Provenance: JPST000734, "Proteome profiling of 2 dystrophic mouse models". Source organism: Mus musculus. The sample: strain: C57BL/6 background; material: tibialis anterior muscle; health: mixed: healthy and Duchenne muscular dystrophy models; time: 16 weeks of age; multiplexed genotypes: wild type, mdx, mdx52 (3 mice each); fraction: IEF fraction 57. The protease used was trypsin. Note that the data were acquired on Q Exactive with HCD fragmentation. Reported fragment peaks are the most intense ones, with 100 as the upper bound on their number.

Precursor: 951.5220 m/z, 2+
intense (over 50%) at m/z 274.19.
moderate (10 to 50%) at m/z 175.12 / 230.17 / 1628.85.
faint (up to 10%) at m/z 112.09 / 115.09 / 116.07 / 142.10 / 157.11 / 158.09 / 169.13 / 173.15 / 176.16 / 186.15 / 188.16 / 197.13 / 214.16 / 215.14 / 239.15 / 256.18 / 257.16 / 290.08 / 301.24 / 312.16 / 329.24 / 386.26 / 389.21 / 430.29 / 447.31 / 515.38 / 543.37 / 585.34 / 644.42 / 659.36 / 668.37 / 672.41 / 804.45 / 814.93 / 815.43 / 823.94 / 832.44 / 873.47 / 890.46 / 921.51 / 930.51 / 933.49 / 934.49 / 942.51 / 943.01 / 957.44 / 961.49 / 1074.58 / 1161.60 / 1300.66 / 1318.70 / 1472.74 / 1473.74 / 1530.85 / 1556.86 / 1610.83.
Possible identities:
  (tmt)-VTLEC(cam)ELSRPVDVR - 0.99
Chemical formula: C78[13C]4H141N22[15N]O26S | Calculated monoisotopic mass: 1901.0243 Da | Precursor error: +2.7 ppm | Backbone bonds with an ion: 12 of 13 | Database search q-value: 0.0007 | Protein match: Obscurin (Obscn, A2AAJ9) | Measured neutral mass: 1901.029 Da | Order not shown by the fragments: P10-V11
Labelled peaks: 112.09 [imm R-NH3], 157.11 [y1-H2O], 158.09 [y1-NH3], 169.13 [internal-PV-CO], 175.12 [y1], 197.13 [internal-PV], 215.14 [internal-TL], 230.17 [cleaved tag], 256.18 [y2-H2O], 257.16 [y2-NH3], 274.19 [y2], 290.08 [internal-EC(cam)], 301.24 [a1], 312.16 [internal-PVD], 329.24 [b1], 389.21 [y3], 430.29 [b2], 515.38 [a3], 543.37 [b3], 585.34 [y5], 644.42 [a4], 659.36 [b9++], 672.41 [b4], 804.45 [a5], 814.93 [b12++], 815.43 [b12++ M+1], 832.44 [b5], 933.49 [a6], 942.51 [precursor-H2O++], 943.01 [precursor-NH3++], 961.49 [b6], 1074.58 [b7], 1161.60 [b8], 1610.83 [b12-H2O], 1628.85 [b12]